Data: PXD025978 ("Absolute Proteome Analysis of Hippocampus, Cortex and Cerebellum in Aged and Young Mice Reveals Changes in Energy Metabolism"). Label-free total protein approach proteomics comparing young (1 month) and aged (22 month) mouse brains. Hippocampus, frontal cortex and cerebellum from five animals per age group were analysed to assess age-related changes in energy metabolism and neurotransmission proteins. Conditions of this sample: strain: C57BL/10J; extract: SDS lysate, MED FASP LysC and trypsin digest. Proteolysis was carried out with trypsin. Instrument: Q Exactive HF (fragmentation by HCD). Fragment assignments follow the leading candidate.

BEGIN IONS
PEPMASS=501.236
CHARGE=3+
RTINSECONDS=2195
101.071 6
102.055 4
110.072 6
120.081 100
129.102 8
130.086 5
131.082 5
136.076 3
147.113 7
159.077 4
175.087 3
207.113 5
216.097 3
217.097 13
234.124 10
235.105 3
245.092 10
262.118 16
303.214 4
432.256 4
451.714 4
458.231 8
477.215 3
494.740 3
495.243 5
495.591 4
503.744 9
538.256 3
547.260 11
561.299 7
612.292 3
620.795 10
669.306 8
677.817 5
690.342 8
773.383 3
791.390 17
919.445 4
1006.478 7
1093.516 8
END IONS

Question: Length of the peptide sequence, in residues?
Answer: Number of residues: 12.

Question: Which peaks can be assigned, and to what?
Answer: 120.081 [Imm-F], 791.390 [y6], 262.118 [b2], 547.260 [y9(2+)], 620.795 [y10(2+)], 245.092 [b2-NH3], 234.124 [a2], 503.744 [y8(2+)], 129.102 [y1-H2O], 690.342 [y5], 1093.516 [y9], 669.306 [y11-NH3(2+)], 561.299 [y4], 147.113 [y1], 1006.478 [y8], 101.071 [Imm-Q], 677.817 [y11(2+)], 130.086 [y1-NH3], 919.445 [y7], 102.055 [Imm-E], 451.714 [y7-NH3(2+)], 303.214 [y2], 432.256 [y3], 216.097 [int(SQ)], 773.383 [y6-H2O], 494.740 [y8-H2O(2+)], 538.256 [y9-H2O(2+)]

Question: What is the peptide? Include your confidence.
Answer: FNFSSQTEEERK (firm)